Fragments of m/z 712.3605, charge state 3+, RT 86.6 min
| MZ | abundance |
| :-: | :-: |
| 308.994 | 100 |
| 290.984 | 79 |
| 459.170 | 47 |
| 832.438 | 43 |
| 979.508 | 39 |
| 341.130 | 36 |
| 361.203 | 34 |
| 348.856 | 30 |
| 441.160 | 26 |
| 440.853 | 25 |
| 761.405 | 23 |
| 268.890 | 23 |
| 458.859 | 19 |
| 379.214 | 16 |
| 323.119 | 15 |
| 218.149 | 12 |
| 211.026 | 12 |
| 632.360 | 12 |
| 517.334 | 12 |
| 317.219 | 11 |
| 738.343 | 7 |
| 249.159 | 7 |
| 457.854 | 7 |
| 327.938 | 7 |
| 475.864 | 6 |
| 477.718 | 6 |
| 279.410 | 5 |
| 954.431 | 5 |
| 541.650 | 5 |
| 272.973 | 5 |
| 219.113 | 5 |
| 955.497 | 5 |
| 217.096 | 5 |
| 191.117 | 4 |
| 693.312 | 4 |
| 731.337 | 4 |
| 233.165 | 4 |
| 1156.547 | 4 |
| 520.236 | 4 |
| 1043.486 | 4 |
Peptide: LYQDAFFSALFAEDSLVAK (prob. 99%)
PTMs: none
Precursor error: -1.2 ppm
Intensity explained: 25%
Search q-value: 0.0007
Protein match: N-alpha-acetyltransferase NAT5 (NAT5, Q08689)
Protein's organism: Saccharomyces cerevisiae
Precursor neutral mass: 2134.060 Da
Termini: one end was not made by the enzyme
Residues whose order the peaks leave open: L1-D4, A5-F6, F7-A9, S15-L16, A18-K19
Annotation:
y2: 218.149
a2: 249.159
y3: 317.219
y5: 517.334
b4: 520.236
y6: 632.360
b6: 738.343
y7: 761.405
y8: 832.438
b8-18: 954.431
y9: 979.508
b9: 1043.486

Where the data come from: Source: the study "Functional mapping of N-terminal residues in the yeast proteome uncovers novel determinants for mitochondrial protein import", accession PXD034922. The sample was prepared from Saccharomyces cerevisiae. Recorded for this sample: strain: BY4741; material: cells; genotype: ARD1-protein A tagged; treatment: bait Ard1p (NatA); extract: IgG affinity purification of translating ribosomes (sel-TRAP). Enzyme: trypsin. Instrument: Q Exactive, HCD.